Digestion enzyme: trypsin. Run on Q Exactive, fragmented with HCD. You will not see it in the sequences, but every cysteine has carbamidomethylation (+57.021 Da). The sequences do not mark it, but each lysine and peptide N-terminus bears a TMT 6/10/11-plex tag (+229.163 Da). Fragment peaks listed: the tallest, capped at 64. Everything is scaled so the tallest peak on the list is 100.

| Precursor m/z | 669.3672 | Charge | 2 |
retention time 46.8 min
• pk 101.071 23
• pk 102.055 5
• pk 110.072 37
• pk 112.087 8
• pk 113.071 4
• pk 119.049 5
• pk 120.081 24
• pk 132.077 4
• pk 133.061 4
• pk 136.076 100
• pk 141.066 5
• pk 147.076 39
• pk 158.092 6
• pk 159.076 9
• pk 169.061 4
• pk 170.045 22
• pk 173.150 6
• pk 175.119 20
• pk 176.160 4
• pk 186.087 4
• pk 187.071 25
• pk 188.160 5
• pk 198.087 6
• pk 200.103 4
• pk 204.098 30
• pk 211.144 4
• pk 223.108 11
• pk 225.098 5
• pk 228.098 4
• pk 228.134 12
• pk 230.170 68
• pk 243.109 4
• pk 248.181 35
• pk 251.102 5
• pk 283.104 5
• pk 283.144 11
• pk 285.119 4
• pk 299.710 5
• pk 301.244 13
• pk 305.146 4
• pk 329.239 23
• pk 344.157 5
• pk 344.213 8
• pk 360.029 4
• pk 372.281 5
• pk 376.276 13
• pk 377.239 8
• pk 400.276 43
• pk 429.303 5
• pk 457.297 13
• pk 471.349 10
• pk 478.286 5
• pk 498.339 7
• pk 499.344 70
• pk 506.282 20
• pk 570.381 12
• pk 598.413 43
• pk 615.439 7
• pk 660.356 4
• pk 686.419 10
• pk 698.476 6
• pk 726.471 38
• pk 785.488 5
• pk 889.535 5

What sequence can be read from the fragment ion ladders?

Precursor m/z = 669.3672, charge = 2+, neutral mass = 1336.720 Da.

y series, reading in from the C-terminus, initial value water plus a proton (19.018):
y1 147.076: +128.058 = Q
y2 204.098: +57.022 = G
y3 305.146: +101.048 = T
Step from the last y ion to MH+: 1032.58 = a gap that this step does not resolve

b series read N-terminus first; origin at a proton (1.007):
b1 329.239: +328.232 = V with the terminal +229.16
b2 400.276: +71.037 = A
b3 499.344: +99.068 = V
b4 598.413: +99.069 = V
b5 726.471: +128.058 = Q
b6 889.535: +163.064 = Y

Joining the ladders at b 889.535 and y 305.146: 144.05 = a gap that fits G + S (order open)

From these steps alone: VAVVQY<gap 144.05>TGQ.

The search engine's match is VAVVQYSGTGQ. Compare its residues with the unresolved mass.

SG accounts for the 144.05 gap (calc. 144.053).
Peptide mass: 1336.719 Da (calculated).

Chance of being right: 0.99
Peak annotations: {"136.076": "immonium Y", "499.344": "b(3)", "230.170": "whole tag", "400.276": "b(2)", "598.413": "b(4)", "147.076": "y(1)", "726.471": "b(5)", "204.098": "y(2)", "187.071": "y(2)-NH3", "329.239": "b(1)", "101.071": "immonium Q", "301.244": "a(1)", "228.134": "int(VQ)", "223.108": "int(YS-CO)", "471.349": "a(3)", "159.076": "int(GT)", "698.476": "a(5)", "372.281": "a(2)", "141.066": "int(GT-H2O)", "251.102": "int(YS)", "344.157": "y(4)-H2O", "889.535": "b(6)", "660.356": "parent-H2O 2+", "186.087": "y(2)-H2O", "305.146": "y(3)"}